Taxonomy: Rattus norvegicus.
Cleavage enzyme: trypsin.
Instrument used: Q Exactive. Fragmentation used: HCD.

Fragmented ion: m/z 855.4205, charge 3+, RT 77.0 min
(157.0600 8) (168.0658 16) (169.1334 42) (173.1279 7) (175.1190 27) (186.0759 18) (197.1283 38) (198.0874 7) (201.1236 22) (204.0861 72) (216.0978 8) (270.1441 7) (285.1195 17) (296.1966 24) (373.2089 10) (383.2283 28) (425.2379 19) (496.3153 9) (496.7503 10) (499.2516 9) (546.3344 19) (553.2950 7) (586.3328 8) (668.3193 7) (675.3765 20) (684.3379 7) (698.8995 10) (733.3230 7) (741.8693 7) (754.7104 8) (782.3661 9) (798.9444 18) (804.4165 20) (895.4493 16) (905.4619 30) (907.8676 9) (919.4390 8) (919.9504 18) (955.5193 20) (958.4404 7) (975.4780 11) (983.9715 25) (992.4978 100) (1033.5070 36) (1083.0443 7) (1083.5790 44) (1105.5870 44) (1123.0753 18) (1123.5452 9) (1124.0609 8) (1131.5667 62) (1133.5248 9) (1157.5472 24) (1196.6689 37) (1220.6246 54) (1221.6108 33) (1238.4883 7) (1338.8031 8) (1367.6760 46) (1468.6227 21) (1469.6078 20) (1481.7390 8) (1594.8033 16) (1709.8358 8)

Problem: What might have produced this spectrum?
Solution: SSQPVVEQDNLFDISTEEGSVKR
How sure: 0.99
Could also be: none close

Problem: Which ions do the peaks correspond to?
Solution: 175.12 = y1, 546.33 = y5, 675.38 = y6, 804.42 = y7, 905.46 = y8, 992.50 = y9, 496.75 = y9^2, 1105.59 = y10, 553.30 = y10^2, 1220.62 = y11, 1367.68 = y12, 684.34 = y12^2, 1594.80 = y14, 1709.84 = y15, 919.44 = y16^2, 983.97 = y17^2, 1033.51 = y18^2, 1083.04 = y19^2, 1131.57 = y20^2, 754.71 = y20^3, 499.25 = b5, 975.48 = y9-NH3, 157.06 = b2-H2O, 285.12 = b3-H2O, 169.13 = internal-PV-CO, 173.13 = internal-IS-CO, 197.13 = internal-PV, 198.09 = internal-SQ-H2O, 201.12 = internal-IS, 216.10 = internal-SQ, 296.20 = internal-PVV, 425.24 = internal-PVVE, 668.32 = internal-PVVEQD